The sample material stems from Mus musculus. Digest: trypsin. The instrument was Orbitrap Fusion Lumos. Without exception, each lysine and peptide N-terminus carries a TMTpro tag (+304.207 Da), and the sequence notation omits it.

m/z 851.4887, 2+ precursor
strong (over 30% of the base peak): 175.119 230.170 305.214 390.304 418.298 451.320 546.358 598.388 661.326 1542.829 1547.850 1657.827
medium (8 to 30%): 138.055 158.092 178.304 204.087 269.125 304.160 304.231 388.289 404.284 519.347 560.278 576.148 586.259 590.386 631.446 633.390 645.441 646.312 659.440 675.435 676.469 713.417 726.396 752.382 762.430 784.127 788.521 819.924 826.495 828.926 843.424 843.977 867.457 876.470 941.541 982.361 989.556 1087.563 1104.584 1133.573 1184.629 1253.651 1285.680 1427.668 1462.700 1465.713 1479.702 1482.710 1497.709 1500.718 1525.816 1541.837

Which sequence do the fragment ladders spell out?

In neutral form, the 2+ precursor at m/z 851.4887 has a mass of 1700.963 Da.

y fragments, read from the C-terminus, starting with one water and one proton (19.018):
y1 451.320: +432.302 = K(+304.21)
y2 598.388: +147.068 = F
y3 713.417: +115.029 = D
y4 826.495: +113.078 = L/I
From the end of the y ladder to the whole peptide (MH+): 875.48 = a stretch that the mass alone does not identify

b-ion series, N-terminus onward, starting at 1.007 (a proton):
b1 418.298: +417.291 = L/I with the terminal +304.21
b2 519.347: +101.049 = T
b3 633.390: +114.043 = N
b4 762.430: +129.040 = E
b5 876.470: +114.040 = N
b6 989.556: +113.086 = L/I
b7 1104.584: +115.028 = D
Subtract the last b ion from the whole peptide (MH+, less water): 579.38 = a gap (could be F + K(+304.21), in either order)

The matching sequence is LTNENLDFK, which has a calculated mass of 1700.959 Da. The mass differences alone cannot distinguish L from I.

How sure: confident
Interpreted peaks: y1 = 451.320 | y2 = 598.388 | y3 = 713.417 | y4 = 826.495 | b1 = 418.298 | b2 = 519.347 | b3 = 633.390 | b4 = 762.430 | b5 = 876.470 | b6 = 989.556 | b7 = 1104.584 | b7-NH3 = 1087.563 | a1 = 390.304 | whole tag = 305.214